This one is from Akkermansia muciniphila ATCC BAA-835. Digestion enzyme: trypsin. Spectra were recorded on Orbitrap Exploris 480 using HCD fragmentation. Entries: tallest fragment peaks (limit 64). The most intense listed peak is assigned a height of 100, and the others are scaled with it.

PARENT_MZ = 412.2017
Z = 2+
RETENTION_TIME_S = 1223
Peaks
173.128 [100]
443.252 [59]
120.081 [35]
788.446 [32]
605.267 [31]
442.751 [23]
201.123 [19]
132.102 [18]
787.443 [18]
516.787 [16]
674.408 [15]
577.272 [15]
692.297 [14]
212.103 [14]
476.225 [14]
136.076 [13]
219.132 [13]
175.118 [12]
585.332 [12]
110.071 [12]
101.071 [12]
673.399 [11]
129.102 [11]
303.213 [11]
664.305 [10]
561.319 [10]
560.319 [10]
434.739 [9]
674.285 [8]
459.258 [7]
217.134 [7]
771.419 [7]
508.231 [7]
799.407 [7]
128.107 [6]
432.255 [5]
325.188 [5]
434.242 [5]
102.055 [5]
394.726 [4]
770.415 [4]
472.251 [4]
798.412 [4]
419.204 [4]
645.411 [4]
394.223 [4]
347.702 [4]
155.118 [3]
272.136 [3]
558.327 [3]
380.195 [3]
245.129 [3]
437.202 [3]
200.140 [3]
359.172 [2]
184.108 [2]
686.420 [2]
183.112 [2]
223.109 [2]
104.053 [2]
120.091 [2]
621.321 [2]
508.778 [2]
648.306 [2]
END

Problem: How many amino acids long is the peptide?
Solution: 7 residues in total.

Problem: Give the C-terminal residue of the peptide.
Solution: L/I, that is, leucine or isoleucine.

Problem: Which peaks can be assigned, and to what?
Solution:
132.102: y1 +L
219.132: y2 +S
272.136: b2 +RD
419.204: b3 +F
476.225: b4 +G
605.267: b5 +E
692.297: b6 +S
201.123: y2-H2O
674.285: b6-H2O
577.272: a5
664.305: a6
102.055: imm. E
120.081: imm. F

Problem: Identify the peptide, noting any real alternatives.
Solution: RDFGESL
Match probability: 99%
Next best: none close

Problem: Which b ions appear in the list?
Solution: b2, b3, b4, b5 and b6.

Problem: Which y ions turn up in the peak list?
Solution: y1 and y2.